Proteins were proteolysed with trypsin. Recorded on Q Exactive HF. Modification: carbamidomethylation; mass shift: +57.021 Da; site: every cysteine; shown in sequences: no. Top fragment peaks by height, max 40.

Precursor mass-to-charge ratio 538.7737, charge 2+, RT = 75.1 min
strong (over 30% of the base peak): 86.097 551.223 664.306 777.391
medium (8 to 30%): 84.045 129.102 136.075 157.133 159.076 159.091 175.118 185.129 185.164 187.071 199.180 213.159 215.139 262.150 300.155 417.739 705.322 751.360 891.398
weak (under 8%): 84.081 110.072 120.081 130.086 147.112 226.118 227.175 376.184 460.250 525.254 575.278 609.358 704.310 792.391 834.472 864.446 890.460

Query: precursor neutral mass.
The neutral mass is 1075.533 Da, from (m/z − 1.00728) × 2.

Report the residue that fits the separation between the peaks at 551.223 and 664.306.
The gap amounts to 113.083; the matching residue is leucine or isoleucine (L/I) at residue mass 113.084.

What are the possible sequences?
#1 DALLLCESR, almost certain, 99%

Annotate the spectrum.
175.118 is y1, 262.150 is y2, 551.223 is y4, 664.306 is y5, 777.391 is y6, 187.071 is b2, 300.155 is b3, 159.076 is a2, 157.133 is int. AL-CO, 185.129 is int. AL, 199.180 is int. LL-CO, 227.175 is int. LL, 84.045 is E-H2O immonium, 86.097 is L/I immonium

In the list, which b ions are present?
b2 and b3.

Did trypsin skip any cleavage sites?
Zero.